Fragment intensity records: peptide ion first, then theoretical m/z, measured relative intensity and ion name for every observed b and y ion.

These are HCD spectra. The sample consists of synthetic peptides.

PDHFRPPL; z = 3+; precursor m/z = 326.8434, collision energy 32
MZ 132.102 INT 10 y1+;
MZ 175.577 INT 17 b3++;
MZ 213.087 INT 14 b2+;
MZ 229.155 INT 74 y2+;
MZ 326.207 INT 48 y3+;
MZ 327.161 INT 100 b5++;
MZ 350.146 INT 45 b3+;
MZ 375.688 INT 47 b6++;
MZ 383.722 INT 8 y6++;
MZ 441.235 INT 18 y7++;
MZ 482.309 INT 20 y4+;
MZ 629.377 INT 39 y5+;
MZ 653.315 INT 33 b5+

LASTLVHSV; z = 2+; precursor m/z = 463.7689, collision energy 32
MZ 118.086 INT 8 y1+;
MZ 185.128 INT 70 b2+;
MZ 205.118 INT 9 y2+;
MZ 221.126 INT 5 y4++;
MZ 342.177 INT 100 y3+;
MZ 441.246 INT 21 y4+;
MZ 554.330 INT 13 y5+;
MZ 655.377 INT 14 y6+;
MZ 742.409 INT 48 y7+;
MZ 813.446 INT 26 y8+

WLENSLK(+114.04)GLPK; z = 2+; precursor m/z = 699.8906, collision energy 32
MZ 147.113 INT 15 y1+;
MZ 244.166 INT 82 y2+;
MZ 300.171 INT 32 b2+;
MZ 385.250 INT 13 y6++;
MZ 414.271 INT 28 y4+;
MZ 429.213 INT 11 b3+;
MZ 550.309 INT 4 y9++;
MZ 606.851 INT 7 y10++;
MZ 630.288 INT 4 b5+;
MZ 656.409 INT 22 y5+;
MZ 743.372 INT 5 b6+;
MZ 769.493 INT 13 y6+;
MZ 856.525 INT 22 y7+;
MZ 970.568 INT 42 y8+;
MZ 1042.532 INT 5 b8+;
MZ 1099.611 INT 100 y9+;
MZ 1155.616 INT 12 b9+;
MZ 1212.695 INT 27 y10+

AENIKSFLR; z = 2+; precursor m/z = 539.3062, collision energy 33
MZ 175.119 INT 19 y1+;
MZ 201.087 INT 40 b2+;
MZ 288.203 INT 4 y2+;
MZ 315.130 INT 65 b3+;
MZ 325.703 INT 6 y5++;
MZ 382.245 INT 5 y6++;
MZ 428.214 INT 8 b4+;
MZ 435.271 INT 10 y3+;
MZ 439.266 INT 52 y7++;
MZ 503.788 INT 20 y8++;
MZ 522.303 INT 77 y4+;
MZ 643.341 INT 2 b6+;
MZ 650.398 INT 100 y5+;
MZ 763.482 INT 26 y6+;
MZ 790.409 INT 1 b7+;
MZ 877.525 INT 32 y7+;
MZ 903.493 INT 2 b8+;
MZ 1006.568 INT 1 y8+

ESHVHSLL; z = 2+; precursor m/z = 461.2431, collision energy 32
MZ 132.102 INT 67 y1+;
MZ 217.082 INT 6 b2+;
MZ 245.186 INT 46 y2+;
MZ 295.638 INT 62 b5++;
MZ 332.218 INT 4 y3+;
MZ 339.154 INT 100 b6++;
MZ 353.206 INT 21 y6++;
MZ 354.141 INT 69 b3+;
MZ 395.696 INT 25 b7++;
MZ 396.722 INT 12 y7++;
MZ 453.209 INT 69 b4+;
MZ 469.277 INT 29 y4+;
MZ 568.345 INT 15 y5+;
MZ 590.268 INT 62 b5+;
MZ 677.300 INT 92 b6+;
MZ 705.404 INT 12 y6+;
MZ 790.384 INT 12 b7+;
MZ 792.436 INT 4 y7+

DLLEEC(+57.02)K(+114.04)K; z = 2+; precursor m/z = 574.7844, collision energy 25
MZ 147.113 INT 6 y1+;
MZ 229.118 INT 63 b2+;
MZ 342.202 INT 25 b3+;
MZ 389.251 INT 3 y2+;
MZ 404.187 INT 2 y5++;
MZ 460.729 INT 71 y6++;
MZ 471.245 INT 9 b4+;
MZ 517.271 INT 8 y7++;
MZ 549.281 INT 17 y3+;
MZ 600.288 INT 3 b5+;
MZ 678.324 INT 50 y4+;
MZ 807.367 INT 100 y5+;
MZ 920.451 INT 61 y6+;
MZ 1002.456 INT 5 b7+

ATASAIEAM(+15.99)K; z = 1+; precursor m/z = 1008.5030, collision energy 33
MZ 147.113 INT 29 y1+;
MZ 173.092 INT 15 b2+;
MZ 244.129 INT 10 b3+;
MZ 294.148 INT 41 y2+;
MZ 331.161 INT 24 b4+;
MZ 365.185 INT 100 y3+;
MZ 402.198 INT 83 b5+;
MZ 494.228 INT 85 y4+;
MZ 515.282 INT 51 b6+;
MZ 607.312 INT 40 y5+;
MZ 644.325 INT 49 b7+;
MZ 678.349 INT 17 y6+;
MZ 715.362 INT 41 b8+;
MZ 765.381 INT 12 y7+;
MZ 836.418 INT 10 y8+

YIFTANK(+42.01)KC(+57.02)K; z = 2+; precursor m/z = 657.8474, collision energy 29
MZ 147.113 INT 11 y1+;
MZ 277.155 INT 50 b2+;
MZ 307.143 INT 16 y2+;
MZ 395.716 INT 5 y6++;
MZ 424.223 INT 9 b3+;
MZ 435.238 INT 9 y3+;
MZ 446.239 INT 16 y7++;
MZ 519.774 INT 80 y8++;
MZ 576.316 INT 14 y9++;
MZ 605.344 INT 5 y4+;
MZ 719.387 INT 21 y5+;
MZ 790.424 INT 29 y6+;
MZ 891.472 INT 53 y7+;
MZ 1038.540 INT 100 y8+;
MZ 1168.582 INT 3 b9+

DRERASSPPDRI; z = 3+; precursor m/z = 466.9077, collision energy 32
MZ 132.102 INT 7 y1+;
MZ 279.143 INT 13 b4++;
MZ 288.203 INT 47 y2+;
MZ 299.171 INT 33 y5++;
MZ 401.694 INT 33 b7++;
MZ 498.746 INT 13 b9++;
MZ 499.773 INT 7 y9++;
MZ 500.283 INT 53 y4+;
MZ 556.260 INT 100 b10++;
MZ 564.294 INT 13 y10++;
MZ 597.336 INT 47 y5+;
MZ 684.367 INT 13 y6+